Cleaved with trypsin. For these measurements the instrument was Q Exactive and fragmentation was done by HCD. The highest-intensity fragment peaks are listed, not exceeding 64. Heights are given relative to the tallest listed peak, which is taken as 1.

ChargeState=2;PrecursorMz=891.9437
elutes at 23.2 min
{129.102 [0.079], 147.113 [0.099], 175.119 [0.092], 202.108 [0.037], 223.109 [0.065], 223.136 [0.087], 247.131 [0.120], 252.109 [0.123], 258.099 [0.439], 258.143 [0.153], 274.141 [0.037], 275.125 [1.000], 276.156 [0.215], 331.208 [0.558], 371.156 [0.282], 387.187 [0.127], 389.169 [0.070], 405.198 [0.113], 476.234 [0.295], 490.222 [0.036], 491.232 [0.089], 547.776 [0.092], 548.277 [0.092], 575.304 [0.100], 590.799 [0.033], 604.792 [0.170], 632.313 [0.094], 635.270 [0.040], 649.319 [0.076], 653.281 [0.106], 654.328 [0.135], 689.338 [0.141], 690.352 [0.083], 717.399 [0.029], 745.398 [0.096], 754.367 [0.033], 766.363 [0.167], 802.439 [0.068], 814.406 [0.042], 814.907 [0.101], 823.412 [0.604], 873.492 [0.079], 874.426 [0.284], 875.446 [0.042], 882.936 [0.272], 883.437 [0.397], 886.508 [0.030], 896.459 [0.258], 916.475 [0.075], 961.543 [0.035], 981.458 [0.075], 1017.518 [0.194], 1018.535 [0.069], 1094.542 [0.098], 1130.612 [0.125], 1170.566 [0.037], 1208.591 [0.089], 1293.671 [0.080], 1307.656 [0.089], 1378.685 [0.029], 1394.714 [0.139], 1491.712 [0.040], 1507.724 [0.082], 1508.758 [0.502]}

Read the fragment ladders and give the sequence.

Precursor at m/z 891.9437 and 2+, hence neutral mass 1781.873 Da.

The y ladder begins at 19.018 (water plus a proton) and is read from the C-terminus:
y1 147.113: +128.095 = K
y2 276.156: +129.043 = E
y3 405.198: +129.042 = E
y4 476.234: +71.036 = A
y5 575.304: +99.070 = V
y6 689.338: +114.034 = N
y7 802.439: +113.101 = L/I
y8 916.475: +114.036 = N
y9 1017.518: +101.043 = T
y10 1130.612: +113.094 = L/I
y11 1293.671: +163.059 = Y
y12 1394.714: +101.043 = T
y13 1508.758: +114.044 = N
Delta (MH+ - last y): 274.12 = a mass that would fit H + H

b fragments, read from the N-terminus, starting with one proton (1.007):
b2 275.125: +274.118 = a mass that would fit H + H
b3 389.169: +114.044 = N
b4 490.222: +101.053 = T
b5 653.281: +163.059 = Y
b6 766.363: +113.082 = L/I
b8 981.458: +215.095 = a gap that fits N + T, or Q + S (order open)
b9 1094.542: +113.084 = L/I
b10 1208.591: +114.049 = N
b11 1307.656: +99.065 = V
b12 1378.685: +71.029 = A
b13 1507.724: +129.039 = E
The whole peptide (MH+ - H2O) lies 257.15 above the last b ion, matching a gap that fits E + K, or R + T (order open)

What the steps support is {274.118}NTYLTNLNVAEEK; they leave the rest open. L stands for leucine or isoleucine, which have the same mass.

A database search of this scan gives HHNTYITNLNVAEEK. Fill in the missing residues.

Gap 274.118 -> HH (274.118)
Calculated mass 1781.870 Da; observed 1781.873 Da.

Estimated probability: 99%
Matched peaks:
129.102  y1-H2O
147.113  y1
247.131  a2
252.109  internal HN
258.143  y2-H2O
275.125  b2
276.156  y2
371.156  b3-H2O
387.187  y3-H2O
389.169  b3
405.198  y3
476.234  y4
490.222  b4
491.232  b8 2+
547.776  b9 2+
548.277  b9 2+ iso1
575.304  y5
604.792  b10 2+
635.270  b5-H2O
653.281  b5
654.328  b11 2+
689.338  y6
754.367  b13 2+
766.363  b6
802.439  y7
814.406  y14-H2O 2+
814.907  y14-NH3 2+
823.412  y14 2+
882.936  precursor-H2O 2+
883.437  precursor-NH3 2+
916.475  y8
981.458  b8
1017.518  y9
1094.542  b9
1130.612  y10
1208.591  b10
1293.671  y11
1307.656  b11
1378.685  b12
1394.714  y12
1507.724  b13
1508.758  y13